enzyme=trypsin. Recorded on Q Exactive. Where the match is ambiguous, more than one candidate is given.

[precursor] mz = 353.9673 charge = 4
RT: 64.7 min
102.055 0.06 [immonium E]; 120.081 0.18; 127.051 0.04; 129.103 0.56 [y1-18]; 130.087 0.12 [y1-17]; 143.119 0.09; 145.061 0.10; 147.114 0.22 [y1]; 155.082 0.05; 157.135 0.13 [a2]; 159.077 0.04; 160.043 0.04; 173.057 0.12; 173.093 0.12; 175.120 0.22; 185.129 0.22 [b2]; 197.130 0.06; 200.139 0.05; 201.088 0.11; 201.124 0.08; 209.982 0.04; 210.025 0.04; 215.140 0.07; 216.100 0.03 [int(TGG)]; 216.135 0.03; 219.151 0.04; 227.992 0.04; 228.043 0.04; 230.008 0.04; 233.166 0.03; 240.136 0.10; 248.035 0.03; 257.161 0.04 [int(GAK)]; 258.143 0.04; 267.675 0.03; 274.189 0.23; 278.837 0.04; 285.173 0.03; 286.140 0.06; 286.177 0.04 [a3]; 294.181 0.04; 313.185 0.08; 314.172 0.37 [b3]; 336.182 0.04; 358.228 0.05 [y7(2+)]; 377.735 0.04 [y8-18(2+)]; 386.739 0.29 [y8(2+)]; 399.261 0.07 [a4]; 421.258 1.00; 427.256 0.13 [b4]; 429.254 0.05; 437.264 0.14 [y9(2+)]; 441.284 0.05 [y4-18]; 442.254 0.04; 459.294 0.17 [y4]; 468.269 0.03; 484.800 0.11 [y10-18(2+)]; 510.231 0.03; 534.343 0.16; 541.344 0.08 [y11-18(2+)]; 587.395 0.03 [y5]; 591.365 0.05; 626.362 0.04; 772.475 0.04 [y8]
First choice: IAEILTGGAKPSKK
P(correct): 99%
Mass error: +0.2 ppm; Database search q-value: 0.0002